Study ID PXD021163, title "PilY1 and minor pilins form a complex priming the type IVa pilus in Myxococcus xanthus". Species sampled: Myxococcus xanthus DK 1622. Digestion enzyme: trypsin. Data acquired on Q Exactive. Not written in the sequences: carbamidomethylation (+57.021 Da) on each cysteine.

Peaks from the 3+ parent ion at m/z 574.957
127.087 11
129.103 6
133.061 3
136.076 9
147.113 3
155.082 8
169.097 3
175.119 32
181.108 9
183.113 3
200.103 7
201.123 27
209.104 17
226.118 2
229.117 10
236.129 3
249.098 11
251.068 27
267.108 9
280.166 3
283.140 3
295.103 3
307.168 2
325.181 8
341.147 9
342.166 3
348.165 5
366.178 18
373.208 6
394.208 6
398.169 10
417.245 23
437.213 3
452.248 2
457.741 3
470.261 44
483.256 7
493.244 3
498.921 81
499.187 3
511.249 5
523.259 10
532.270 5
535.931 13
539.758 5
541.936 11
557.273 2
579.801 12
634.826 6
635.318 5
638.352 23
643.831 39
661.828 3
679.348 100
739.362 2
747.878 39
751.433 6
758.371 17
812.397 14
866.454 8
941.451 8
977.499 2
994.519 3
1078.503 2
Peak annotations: 175.119: y1 +R | 417.245: y3 +IE | 532.270: y4 +D | 758.371: y6 +PE | 457.741: y7²⁺ +R | 523.259: y8²⁺ +M | 579.801: y9²⁺ +I | 643.831: y10²⁺ +Q | 679.348: y11²⁺ +A | 747.878: y12²⁺ +H | 498.921: y12³⁺ | 812.397: y13²⁺ +E | 541.936: y13³⁺ | 229.117: b2 +VE | 366.178: b3 +H | 437.213: b4 +A | 283.140: b5²⁺ +Q | 483.256: b8²⁺ +IMR | 634.826: y10-H2O²⁺ | 635.318: y10-NH3²⁺ | 739.362: y12-NH3²⁺ | 348.165: b3-H2O | 201.123: a2 | 181.108: int. HA-CO | 200.103: int. AQ | 209.104: int. HA | 249.098: int. EH-H2O | 267.108: int. EH
Call: VEHAQIMRPEDIER
Reliability: 99%
Modified residues: none
Elemental formula: C72H119N23O24S
Bonds covered: 11 of 13
Protein match: Lipoprotein (MXAN_0659, Q1DEJ6)
Protein's organism: Myxococcus xanthus